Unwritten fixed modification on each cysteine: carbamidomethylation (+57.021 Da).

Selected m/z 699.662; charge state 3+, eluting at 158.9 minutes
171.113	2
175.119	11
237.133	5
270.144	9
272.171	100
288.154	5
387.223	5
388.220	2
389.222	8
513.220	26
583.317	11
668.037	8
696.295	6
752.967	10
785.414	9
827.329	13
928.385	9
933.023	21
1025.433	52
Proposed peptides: {"SSIVICAGGGGIPTMYDENR": "90%"}
Modified residues: only the fixed ones | Explained intensity: 44% | Cleavages seen: 7 of 19 | Protein: Carbamate kinase (arcC, Q88P54) | Observed mass: 2095.964 Da | Stretches of unproven order: S1-I3, I5-I12, Y16-N19
Marked peaks:
175.119 y1
696.295 y5
827.329 y6
928.385 y7
1025.433 y8
513.220 y8++
288.154 b3
387.223 b4
270.144 b3-H2O
171.113 internal GI

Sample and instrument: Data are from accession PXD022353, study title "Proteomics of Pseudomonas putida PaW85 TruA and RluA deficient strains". Sampled organism(s): Pseudomonas putida KT2440. Enzyme used for proteolysis: trypsin. Instrument of acquisition: LTQ Orbitrap XL.